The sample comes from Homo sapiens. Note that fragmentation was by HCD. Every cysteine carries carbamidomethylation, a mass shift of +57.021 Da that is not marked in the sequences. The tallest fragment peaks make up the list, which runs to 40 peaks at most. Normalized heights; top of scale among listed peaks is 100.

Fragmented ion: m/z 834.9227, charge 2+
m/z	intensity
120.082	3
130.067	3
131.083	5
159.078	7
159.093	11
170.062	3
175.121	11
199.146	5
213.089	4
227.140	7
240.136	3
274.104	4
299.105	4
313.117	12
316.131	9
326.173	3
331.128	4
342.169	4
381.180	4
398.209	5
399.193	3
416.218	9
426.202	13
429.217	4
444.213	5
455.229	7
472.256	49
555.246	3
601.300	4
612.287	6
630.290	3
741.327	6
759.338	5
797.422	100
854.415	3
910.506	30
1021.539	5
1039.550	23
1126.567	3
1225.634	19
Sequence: SADGLWELPVEPAER
Probability: 99%
Molecular formula: C74H113N19O25
Error: +9.2 ppm
Intensity explained: 87%
Bond coverage: 10 of 14
Taxon: Homo sapiens
Order taken from the database: S1-A2, P9-V10, P12-E14
Fragment assignments: 175.121 = y1 +R, 472.256 = y4 +PAE, 601.300 = y5 +E, 797.422 = y7 +PV, 910.506 = y8 +L, 1039.550 = y9 +E, 1225.634 = y10 +W, 159.078 = b2 +SA, 274.104 = b3 +D, 331.128 = b4 +G, 444.213 = b5 +L, 630.290 = b6 +W, 759.338 = b7 +E, 455.229 = y4-NH3, 1021.539 = y9-H2O, 313.117 = b4-H2O, 426.202 = b5-H2O, 612.287 = b6-H2O, 741.327 = b7-H2O, 854.415 = b8-H2O, 131.083 = a2, 416.218 = a5, 316.131 = internal WE, 326.173 = internal PVE, 429.217 = internal LWE, 159.093 = W immonium